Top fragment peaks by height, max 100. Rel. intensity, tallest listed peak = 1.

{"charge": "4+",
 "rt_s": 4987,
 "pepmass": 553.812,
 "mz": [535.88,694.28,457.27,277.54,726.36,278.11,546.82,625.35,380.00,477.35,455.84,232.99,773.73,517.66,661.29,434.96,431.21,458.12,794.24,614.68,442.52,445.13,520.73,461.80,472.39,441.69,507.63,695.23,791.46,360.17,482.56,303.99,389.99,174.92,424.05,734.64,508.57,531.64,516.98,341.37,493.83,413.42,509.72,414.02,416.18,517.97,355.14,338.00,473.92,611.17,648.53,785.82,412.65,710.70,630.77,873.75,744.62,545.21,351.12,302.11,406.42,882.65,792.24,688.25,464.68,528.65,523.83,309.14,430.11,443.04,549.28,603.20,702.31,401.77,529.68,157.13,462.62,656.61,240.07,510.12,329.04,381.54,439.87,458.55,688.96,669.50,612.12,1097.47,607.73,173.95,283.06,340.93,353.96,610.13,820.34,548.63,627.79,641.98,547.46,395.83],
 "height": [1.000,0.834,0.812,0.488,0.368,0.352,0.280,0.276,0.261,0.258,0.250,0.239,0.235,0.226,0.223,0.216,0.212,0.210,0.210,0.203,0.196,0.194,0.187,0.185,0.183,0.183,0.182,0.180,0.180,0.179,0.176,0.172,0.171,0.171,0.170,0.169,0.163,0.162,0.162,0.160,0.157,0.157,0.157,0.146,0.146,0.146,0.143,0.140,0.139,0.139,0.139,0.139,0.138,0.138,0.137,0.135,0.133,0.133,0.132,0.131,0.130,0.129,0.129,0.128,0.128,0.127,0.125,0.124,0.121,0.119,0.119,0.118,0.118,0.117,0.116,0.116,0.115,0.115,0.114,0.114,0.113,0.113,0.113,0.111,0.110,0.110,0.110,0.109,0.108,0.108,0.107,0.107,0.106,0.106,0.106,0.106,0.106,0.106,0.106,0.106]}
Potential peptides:
1. ENM(+15.99)KKPVVGFIAGVTAPPGKR, 99%
Modified residues: oxidation on M3
Molecular formula: C99H166N28O27S
Monoisotopic mass: 2211.2198 Da
Bonds covered: 9 of 20
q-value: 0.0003
Protein's organism: Cupriavidus necator
Neutral mass: 2211.219 Da
Order not fixed by the main ion series: E1-I11, G19-K20
Fragment annotation: y1 = 174.92; y3 = 360.17; y4 = 457.27; y5 2+ = 277.54; y6 = 625.35; y7 = 726.36; y9 = 882.65; y10 2+ = 477.35; b13 2+ = 694.28; y4 isotope = 458.12

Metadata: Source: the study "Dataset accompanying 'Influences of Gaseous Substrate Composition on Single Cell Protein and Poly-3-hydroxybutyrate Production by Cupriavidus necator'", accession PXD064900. The biological source of the sample is Cupriavidus necator H16. Conditions of this sample: strain: H16 (ATCC 17699); material: cell pellet; medium: defined minimal medium DSM 55 modified. The peptides result from digestion with trypsin. Measured on Orbitrap Fusion Lumos. MS2 resolution: low (0.5 m/z tolerance).